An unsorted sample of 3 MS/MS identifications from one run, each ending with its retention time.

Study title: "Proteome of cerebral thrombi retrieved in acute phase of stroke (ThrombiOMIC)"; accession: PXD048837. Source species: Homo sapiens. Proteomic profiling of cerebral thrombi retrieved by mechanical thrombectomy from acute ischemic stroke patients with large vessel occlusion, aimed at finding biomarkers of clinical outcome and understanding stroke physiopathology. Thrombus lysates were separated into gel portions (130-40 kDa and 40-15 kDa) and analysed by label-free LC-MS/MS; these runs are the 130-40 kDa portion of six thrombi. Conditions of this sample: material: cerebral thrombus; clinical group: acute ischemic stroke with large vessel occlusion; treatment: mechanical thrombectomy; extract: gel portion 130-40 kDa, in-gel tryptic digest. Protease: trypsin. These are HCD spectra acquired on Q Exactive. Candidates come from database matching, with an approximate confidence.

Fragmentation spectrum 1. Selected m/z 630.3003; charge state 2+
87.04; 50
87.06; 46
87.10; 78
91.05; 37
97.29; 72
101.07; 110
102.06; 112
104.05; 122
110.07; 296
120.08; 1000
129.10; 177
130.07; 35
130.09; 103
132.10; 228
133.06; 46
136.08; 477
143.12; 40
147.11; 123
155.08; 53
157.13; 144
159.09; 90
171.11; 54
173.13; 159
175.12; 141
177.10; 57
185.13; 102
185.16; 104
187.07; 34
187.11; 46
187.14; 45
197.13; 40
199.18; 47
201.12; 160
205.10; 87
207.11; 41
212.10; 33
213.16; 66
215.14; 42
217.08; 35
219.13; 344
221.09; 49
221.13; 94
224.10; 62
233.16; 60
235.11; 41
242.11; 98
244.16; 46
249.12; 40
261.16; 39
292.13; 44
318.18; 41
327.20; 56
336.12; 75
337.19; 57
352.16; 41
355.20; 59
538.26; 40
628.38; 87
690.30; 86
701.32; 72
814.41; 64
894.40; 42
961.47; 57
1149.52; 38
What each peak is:
- y1, 132.10
- y2, 219.13
- b2, 221.09
- b3, 336.12
- b7, 690.30
- b9, 894.40
- y2-H2O, 201.12
- internal PGS-H2O, 224.10
- internal PGS, 242.11
- internal GFS, 292.13
- internal LFG, 318.18
- internal FGF, 352.16
- internal PGSL, 355.20
- imm. F, 120.08
- imm. Y, 136.08
Peptide call: YGDPGSLFGFSL
Probability: 0.99
Could also be: n/a
RT (min): 44.0

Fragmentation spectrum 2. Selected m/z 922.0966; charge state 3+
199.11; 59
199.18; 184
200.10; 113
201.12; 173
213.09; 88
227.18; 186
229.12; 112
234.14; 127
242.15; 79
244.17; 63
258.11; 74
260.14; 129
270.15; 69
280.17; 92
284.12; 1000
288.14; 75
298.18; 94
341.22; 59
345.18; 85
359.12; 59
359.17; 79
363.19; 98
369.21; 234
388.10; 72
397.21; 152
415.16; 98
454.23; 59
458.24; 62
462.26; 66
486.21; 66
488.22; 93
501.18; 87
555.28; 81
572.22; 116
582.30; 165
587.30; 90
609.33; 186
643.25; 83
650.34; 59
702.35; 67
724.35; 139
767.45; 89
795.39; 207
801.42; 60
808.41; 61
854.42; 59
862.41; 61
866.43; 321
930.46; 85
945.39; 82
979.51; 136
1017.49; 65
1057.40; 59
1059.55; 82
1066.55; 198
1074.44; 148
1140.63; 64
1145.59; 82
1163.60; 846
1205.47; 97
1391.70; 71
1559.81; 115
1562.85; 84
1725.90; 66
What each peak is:
- y2, 234.14
- y3, 363.19
- y4, 462.26
- y5, 609.33
- y6, 724.35
- y7, 795.39
- y8, 866.43
- y9, 979.51
- y10, 1066.55
- y11, 1163.60
- y11++, 582.30
- y13, 1391.70
- y15, 1559.81
- b2, 288.14
- b3, 359.17
- b4, 488.22
- b8, 945.39
- b9, 1074.44
- b10, 1205.47
- y3-H2O, 345.18
- y11-H2O, 1145.59
- b9-NH3, 1057.40
- a2, 260.14
- internal SL, 201.12
- internal EV, 229.12
- internal AAD, 258.11
- internal LPS-H2O, 280.17
- internal PAD, 284.12
- internal LPS, 298.18
- internal END, 359.12
- internal PSLA, 369.21
- internal PADL, 397.21
- internal MPAD, 415.16
- internal PSLAAD, 555.28
Peptide call: C[Propionamide]IAEVENDEMPADLPSLAADFVESK
Probability: 0.99
Could also be: n/a
RT (min): 37.6

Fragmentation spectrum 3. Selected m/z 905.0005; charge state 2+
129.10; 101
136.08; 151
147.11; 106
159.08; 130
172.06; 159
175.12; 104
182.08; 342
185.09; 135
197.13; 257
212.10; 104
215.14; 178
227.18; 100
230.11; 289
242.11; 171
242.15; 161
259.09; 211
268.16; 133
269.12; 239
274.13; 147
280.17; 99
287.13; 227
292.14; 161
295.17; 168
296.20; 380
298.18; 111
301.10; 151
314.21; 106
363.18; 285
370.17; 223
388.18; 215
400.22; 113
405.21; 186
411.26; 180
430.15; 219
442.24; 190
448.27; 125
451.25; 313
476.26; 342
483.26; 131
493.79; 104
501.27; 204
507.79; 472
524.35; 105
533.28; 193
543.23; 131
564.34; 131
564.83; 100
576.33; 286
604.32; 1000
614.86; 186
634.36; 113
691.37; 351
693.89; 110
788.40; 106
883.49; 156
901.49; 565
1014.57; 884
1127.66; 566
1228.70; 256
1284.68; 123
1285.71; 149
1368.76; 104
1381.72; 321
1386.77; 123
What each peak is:
- y1, 182.08
- y2, 295.17
- b3, 292.14
- b4, 363.18
- b5, 476.26
- b6, 533.28
- b7, 604.32
- b9, 788.40
- b10, 901.49
- b10++, 451.25
- b11, 1014.57
- b11++, 507.79
- b12, 1127.66
- b12++, 564.34
- b13, 1228.70
- b13++, 614.86
- b15, 1386.77
- b15++, 693.89
- y3-H2O, 405.21
- b3-H2O, 274.13
- b10-H2O++, 442.24
- b14-H2O++, 634.36
- b15-H2O, 1368.76
- a5, 448.27
- a7, 576.33
- internal TG, 159.08
- internal PS, 185.09
- internal LT-H2O, 197.13
- internal TQ-H2O, 212.10
- internal LT, 215.14
- internal LL, 227.18
- internal TQ, 230.11
- internal QL, 242.15
- internal GTQ-H2O, 269.12
- internal PSL-H2O, 280.17
- internal GTQ, 287.13
- internal SLL-H2O, 296.20
- internal PSL, 298.18
- internal SLL, 314.21
- internal TGTQ, 388.18
- internal GTQL, 400.22
- internal PSLL, 411.26
- internal PSLLL, 524.35
- imm. Y, 136.08
Peptide call: GPHALGAPSLLLTGTQLY
Probability: 0.99
Could also be: n/a
RT (min): 30.8